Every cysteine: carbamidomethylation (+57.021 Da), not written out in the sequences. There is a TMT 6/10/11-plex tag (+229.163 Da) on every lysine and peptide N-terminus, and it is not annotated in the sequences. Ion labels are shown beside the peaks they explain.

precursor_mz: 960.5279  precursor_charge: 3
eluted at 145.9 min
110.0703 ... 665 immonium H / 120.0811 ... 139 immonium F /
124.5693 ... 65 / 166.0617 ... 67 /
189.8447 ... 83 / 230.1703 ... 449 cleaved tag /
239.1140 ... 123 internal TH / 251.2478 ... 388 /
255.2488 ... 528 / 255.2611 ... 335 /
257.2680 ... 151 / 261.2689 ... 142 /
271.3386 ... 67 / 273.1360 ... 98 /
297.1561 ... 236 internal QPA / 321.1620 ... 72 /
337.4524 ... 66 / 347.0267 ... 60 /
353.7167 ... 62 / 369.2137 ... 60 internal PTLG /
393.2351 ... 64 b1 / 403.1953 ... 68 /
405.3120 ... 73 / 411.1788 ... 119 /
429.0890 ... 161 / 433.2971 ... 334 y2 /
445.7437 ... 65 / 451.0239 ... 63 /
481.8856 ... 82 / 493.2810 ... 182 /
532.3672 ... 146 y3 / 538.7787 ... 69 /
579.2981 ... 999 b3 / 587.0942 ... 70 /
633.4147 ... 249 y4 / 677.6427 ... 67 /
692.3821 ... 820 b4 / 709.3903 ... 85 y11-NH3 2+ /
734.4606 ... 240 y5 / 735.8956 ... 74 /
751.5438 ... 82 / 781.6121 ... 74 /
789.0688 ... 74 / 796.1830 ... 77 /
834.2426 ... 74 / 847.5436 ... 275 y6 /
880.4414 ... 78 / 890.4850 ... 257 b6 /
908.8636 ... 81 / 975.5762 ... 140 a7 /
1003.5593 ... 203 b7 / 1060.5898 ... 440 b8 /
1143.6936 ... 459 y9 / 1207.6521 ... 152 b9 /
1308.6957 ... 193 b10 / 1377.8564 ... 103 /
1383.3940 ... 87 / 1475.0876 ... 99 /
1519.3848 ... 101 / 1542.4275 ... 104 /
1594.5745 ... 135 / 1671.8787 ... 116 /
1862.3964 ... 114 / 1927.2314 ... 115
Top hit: YADLPTLGFTHYQPAQLTTVGK, 0.99
Calculated monoisotopic mass: 2878.5635 Da
Error: -0.6 ppm
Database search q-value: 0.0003
Protein match: Adenylosuccinate lyase (A0A3Q2CBI9)
Order not fixed by the main ion series: A2-D3, P5-T6, H11-Q13, P14-Q16, G21-K22

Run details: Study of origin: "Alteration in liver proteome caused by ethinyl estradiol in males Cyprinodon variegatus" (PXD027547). The sample analysed here came from Cyprinodon variegatus. Experimental condition: run type: fraction series; material: liver; sex: male; TMT mix: 5 ethinyl estradiol 100 ng/L pools and 5 solvent control (DMSO) pools; time: 7 days exposure. Digestion enzyme: trypsin. Data acquired on LTQ Orbitrap Elite.